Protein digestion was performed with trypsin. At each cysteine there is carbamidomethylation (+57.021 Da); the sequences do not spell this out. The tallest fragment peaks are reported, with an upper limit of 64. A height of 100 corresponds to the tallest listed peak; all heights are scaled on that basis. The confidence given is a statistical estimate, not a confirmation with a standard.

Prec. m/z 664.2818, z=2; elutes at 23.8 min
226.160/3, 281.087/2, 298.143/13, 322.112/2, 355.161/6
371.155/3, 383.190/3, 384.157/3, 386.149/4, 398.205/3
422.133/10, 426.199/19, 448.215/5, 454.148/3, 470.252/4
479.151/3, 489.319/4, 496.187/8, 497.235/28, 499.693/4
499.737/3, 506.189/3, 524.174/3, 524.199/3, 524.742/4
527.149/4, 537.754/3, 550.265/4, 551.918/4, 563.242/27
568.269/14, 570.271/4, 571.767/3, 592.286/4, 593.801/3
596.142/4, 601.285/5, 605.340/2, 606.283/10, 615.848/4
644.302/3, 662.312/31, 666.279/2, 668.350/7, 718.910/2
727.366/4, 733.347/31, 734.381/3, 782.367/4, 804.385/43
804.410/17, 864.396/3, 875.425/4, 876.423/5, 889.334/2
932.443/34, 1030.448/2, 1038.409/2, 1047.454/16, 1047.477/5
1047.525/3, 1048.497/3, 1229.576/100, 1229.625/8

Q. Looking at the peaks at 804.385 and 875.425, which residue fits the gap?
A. The peaks are 71.040 apart, matching alanine (A) with residue mass 71.037.

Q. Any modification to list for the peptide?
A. Yes. Modification(s): phosphorylation on S1.

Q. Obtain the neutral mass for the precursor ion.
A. First m/z − 1.00728, then × 2: 1326.549 Da.

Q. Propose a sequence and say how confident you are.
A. S[+79.9663]LDGAAAVDSADR
Reliability: high, 99%

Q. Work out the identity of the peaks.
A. b2 at 281.087 | b3-H3PO4 at 298.143 | b4-H3PO4 at 355.161 | b5-H3PO4 at 426.199 | y4 at 448.215 | b6-H3PO4 at 497.235 | b5 at 524.174 | y5 at 563.242 | b7-H3PO4 at 568.269 | y6-H2O at 644.302 | y6 at 662.312 | y7 at 733.347 | b9-H3PO4 at 782.367 | y8 at 804.385 | y9 at 875.425 | y10 at 932.443 | y11-NH3 at 1030.448 | b11 at 1038.409 | y11 at 1047.477

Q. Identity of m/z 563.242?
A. The signal at m/z 563.242 corresponds to y5, namely the last 5 residues (DSADR), charge 1+.

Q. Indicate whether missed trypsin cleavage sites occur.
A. Missed cleavages: none.

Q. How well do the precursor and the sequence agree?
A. A theoretical m/z of 664.2799 puts the error at +2.8 ppm.

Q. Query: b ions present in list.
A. b2, b5 and b11.